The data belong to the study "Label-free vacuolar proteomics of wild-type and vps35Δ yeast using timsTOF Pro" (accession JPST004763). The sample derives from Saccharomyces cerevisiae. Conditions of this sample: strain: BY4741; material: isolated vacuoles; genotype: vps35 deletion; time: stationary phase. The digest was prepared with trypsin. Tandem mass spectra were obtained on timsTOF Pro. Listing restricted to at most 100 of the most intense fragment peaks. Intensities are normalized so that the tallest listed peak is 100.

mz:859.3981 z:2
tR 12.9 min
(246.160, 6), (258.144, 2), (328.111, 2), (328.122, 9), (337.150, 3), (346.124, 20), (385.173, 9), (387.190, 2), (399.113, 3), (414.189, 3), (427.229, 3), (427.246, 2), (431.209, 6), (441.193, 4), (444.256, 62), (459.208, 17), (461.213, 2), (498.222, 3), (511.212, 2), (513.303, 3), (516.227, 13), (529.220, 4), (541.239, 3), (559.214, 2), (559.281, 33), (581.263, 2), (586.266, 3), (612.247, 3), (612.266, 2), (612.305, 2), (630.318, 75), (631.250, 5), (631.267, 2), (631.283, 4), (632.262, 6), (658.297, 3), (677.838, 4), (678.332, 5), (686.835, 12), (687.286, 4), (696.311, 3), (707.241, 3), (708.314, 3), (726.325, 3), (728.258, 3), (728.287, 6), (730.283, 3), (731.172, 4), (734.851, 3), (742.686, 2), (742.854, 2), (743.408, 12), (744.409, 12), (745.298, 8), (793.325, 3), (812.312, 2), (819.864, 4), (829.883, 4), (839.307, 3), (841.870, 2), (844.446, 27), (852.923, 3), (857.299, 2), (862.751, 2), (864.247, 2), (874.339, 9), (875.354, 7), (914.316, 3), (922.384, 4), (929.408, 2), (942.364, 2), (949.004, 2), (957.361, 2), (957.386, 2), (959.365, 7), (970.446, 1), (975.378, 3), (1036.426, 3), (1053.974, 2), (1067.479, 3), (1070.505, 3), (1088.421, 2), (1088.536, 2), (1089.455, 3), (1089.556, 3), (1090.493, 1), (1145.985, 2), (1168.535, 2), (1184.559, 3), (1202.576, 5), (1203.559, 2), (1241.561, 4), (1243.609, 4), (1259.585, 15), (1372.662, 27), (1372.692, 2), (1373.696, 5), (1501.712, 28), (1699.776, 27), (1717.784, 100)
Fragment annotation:
m/z 246.160: y2
m/z 328.111: b3-H2O
m/z 346.124: b3
m/z 385.173: internal ADPT
m/z 427.229: y4-NH3
m/z 431.209: a4
m/z 441.193: b4-H2O
m/z 444.256: y4
m/z 459.208: b4
m/z 498.222: b5-H2O
m/z 516.227: b5
m/z 559.281: y5
m/z 612.305: y6-H2O
m/z 630.318: y6
m/z 631.250: b6
m/z 677.838: y13-H2O++
m/z 678.332: y13-NH3++
m/z 686.835: y13++
m/z 742.854: y14-NH3++
m/z 743.408: y7
m/z 745.298: b7
m/z 844.446: y8
m/z 857.299: b8-NH3
m/z 874.339: b8
m/z 957.386: b9-H2O
m/z 975.378: b9
m/z 1070.505: y10-NH3
m/z 1184.559: y11-H2O
m/z 1202.576: y11
m/z 1241.561: y12-H2O
m/z 1259.585: y12
m/z 1372.662: y13
m/z 1501.712: y14
m/z 1717.784: parent
Putative peptide: DTELGDNETIADPTAR (very high)
Theoretical neutral mass: 1716.7802 Da
Error: +0.8 ppm
Matched intensity: 70%
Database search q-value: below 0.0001
Species: Saccharomyces cerevisiae
Order not fixed by the main ion series: D1-T2, P13-T14, A15-R16